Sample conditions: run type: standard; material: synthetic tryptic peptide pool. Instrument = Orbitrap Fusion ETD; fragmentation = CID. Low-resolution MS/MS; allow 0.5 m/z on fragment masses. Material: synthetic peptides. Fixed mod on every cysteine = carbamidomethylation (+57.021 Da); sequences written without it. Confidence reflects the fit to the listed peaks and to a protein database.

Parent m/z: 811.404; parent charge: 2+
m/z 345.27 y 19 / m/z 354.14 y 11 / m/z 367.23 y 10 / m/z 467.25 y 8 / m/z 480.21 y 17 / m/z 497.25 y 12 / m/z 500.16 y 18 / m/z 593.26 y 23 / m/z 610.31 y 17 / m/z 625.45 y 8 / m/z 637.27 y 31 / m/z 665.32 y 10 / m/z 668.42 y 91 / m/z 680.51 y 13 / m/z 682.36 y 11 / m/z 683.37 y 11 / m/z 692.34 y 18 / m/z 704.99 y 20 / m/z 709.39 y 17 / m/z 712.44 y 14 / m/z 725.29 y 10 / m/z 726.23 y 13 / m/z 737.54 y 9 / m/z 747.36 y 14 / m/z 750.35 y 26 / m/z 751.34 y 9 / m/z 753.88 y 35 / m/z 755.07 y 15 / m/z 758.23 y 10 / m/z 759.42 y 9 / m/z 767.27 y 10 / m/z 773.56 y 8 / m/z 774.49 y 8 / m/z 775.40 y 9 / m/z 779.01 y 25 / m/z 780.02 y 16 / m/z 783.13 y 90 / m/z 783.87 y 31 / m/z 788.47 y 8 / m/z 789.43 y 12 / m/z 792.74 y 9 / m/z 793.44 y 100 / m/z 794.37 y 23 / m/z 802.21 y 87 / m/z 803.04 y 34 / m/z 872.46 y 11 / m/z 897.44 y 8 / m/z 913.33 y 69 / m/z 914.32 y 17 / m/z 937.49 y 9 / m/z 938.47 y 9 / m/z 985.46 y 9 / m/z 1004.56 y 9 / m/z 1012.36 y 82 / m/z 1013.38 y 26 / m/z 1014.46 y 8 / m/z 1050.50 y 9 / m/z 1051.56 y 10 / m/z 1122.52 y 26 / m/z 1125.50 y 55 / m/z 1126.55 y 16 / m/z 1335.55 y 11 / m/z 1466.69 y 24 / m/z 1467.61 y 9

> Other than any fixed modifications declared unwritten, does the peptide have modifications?
Negative.

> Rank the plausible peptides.
DGNPIIVYLHGSAEH
Confidence: 99%

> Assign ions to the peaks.
668.42	y12(2+)
802.21	precursor-H2O(2+)
1012.36	y9
913.33	y8
1125.50	y10
753.88	y14(2+)
637.27	y6
750.35	y7
1013.38	y9 13C
1122.52	b10
1466.69	b14
593.26	b6-NH3
500.16	y5
692.34	b7-NH3
709.39	b7
480.21	b5-NH3
914.32	y8 13C
610.31	b6
1126.55	y10 13C
497.25	b5
872.46	b8
1335.55	y12
1467.61	b14 13C
985.46	b9
751.34	y7 13C

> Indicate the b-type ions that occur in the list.
b5, b6, b7, b8, b9, b10 and b14.